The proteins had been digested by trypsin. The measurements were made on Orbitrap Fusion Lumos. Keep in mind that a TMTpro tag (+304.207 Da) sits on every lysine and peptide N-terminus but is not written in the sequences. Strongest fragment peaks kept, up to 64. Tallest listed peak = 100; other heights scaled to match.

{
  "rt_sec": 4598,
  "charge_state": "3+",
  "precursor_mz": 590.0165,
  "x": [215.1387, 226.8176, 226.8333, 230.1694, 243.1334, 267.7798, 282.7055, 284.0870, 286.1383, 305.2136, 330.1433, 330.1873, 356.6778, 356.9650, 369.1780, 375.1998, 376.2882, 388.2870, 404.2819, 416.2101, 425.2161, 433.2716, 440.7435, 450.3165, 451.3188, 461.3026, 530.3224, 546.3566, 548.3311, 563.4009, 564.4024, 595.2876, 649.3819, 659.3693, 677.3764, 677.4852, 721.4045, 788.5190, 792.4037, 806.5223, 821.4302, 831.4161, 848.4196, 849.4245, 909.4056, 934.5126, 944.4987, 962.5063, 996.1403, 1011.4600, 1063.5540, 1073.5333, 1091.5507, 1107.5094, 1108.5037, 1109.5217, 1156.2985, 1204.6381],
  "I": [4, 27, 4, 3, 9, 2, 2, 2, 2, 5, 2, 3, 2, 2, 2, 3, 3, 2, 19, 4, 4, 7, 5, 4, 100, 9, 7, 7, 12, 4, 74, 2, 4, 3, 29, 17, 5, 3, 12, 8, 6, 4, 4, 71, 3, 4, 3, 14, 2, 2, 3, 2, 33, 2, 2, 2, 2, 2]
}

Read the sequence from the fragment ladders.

The neutral mass of the precursor (m/z 590.0165, 3+) is 1767.028 Da.

From a start of water plus a proton (19.018), the y ions read from the C-terminal end:
y1 451.3188: +432.3010 = K(+304.21)
y2 564.4024: +113.0836 = L/I
y3 677.4852: +113.0828 = L/I
y4 806.5223: +129.0371 = E
Remainder from the last y ion to MH+: 961.51 = a gap, left open

b ladder, starting at 1.007 for a proton, read from the N-terminus:
b1 404.2819: +403.2746 = V with the terminal +304.21
b2 461.3026: +57.0207 = G
b3 548.3311: +87.0285 = S
b4 677.3764: +129.0453 = E
b5 792.4037: +115.0273 = possibly D
b6 849.4245: +57.0208 = G
b7 962.5063: +113.0818 = L/I
b8 1091.5507: +129.0444 = E
b9 1204.6381: +113.0874 = L/I
From the final b ion to the full peptide (MH+, water subtracted): 545.39 = a gap that may be K(+304.21) + L/I (this step gives no order)

Combined: VGSE[115.0273]GLELLK. These steps give only the mass of each gap. L = Leu or Ile.

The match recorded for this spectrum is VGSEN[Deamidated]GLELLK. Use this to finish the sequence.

Gap 115.0273 -> N[Deamidated] (115.027)
Total: 1767.028 Da calculated, 1767.028 Da from the precursor.

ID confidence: 99%
Explained peaks: 215.1387 -> internal LE-CO | 243.1334 -> internal LE | 282.7055 -> y(2)²⁺ | 286.1383 -> internal N[Deamidated]GL | 305.2136 -> cleaved tag | 376.2882 -> a(1) | 404.2819 -> b(1) | 451.3188 -> y(1) | 461.3026 -> b(2) | 530.3224 -> b(3)-H2O | 548.3311 -> b(3) | 564.4024 -> y(2) | 649.3819 -> a(4) | 659.3693 -> b(4)-H2O | 677.3764 -> b(4) | 677.4852 -> y(3) | 788.5190 -> y(4)-H2O | 792.4037 -> b(5) | 806.5223 -> y(4) | 821.4302 -> a(6) | 831.4161 -> b(6)-H2O | 849.4245 -> b(6) | 934.5126 -> a(7) | 944.4987 -> b(7)-H2O | 962.5063 -> b(7) | 1063.5540 -> a(8) | 1073.5333 -> b(8)-H2O | 1091.5507 -> b(8) | 1204.6381 -> b(9)